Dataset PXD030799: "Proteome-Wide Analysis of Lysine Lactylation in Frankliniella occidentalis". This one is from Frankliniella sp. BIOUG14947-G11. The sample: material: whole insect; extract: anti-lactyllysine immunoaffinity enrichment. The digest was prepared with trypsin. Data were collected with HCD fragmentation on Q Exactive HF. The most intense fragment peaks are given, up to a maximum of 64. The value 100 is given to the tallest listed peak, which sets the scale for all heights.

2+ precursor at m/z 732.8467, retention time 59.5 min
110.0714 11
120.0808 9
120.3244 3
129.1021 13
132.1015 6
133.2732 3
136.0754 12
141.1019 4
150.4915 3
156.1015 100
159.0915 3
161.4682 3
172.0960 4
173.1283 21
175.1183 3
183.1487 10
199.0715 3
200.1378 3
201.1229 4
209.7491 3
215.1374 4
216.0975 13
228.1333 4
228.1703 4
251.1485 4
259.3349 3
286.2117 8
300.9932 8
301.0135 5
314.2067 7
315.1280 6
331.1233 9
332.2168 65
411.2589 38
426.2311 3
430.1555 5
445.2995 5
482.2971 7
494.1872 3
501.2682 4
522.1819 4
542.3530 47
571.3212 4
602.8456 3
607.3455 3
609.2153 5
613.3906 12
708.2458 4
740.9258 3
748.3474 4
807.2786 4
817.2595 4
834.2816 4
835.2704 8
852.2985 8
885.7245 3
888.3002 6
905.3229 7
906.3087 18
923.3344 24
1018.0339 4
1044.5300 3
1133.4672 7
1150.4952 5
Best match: SQDYDNEAPIK(lac)L
Est. probability: 0.90
Modifications: lactylation on K11
Calculated mass: 1463.6780 Da
Cleavages seen: 9 of 11
Source protein: Cytochrome P450 4g15 (LOC113216048, A0A6J1TL31)
Protein positions: 72-83
Peak annotations: y(1) = 132.1015 | y(2) = 332.2168 | y(3) = 445.2995 | y(4) = 542.3530 | y(5) = 613.3906 | b(2) = 216.0975 | b(3) = 331.1233 | b(4) = 494.1872 | b(5) = 609.2153 | b(7) = 852.2985 | b(8) = 923.3344 | b(10) = 1133.4672 | y(2)-H2O = 314.2067 | b(2)-NH3 = 199.0715 | b(7)-H2O = 834.2816 | b(7)-NH3 = 835.2704 | b(8)-H2O = 905.3229 | b(8)-NH3 = 906.3087 | internal NEA = 315.1280 | internal PIK(lac) = 411.2589 | internal DNEA = 430.1555 | internal APIK(lac) = 482.2971 | internal QDYD = 522.1819 | imm(Y) = 136.0754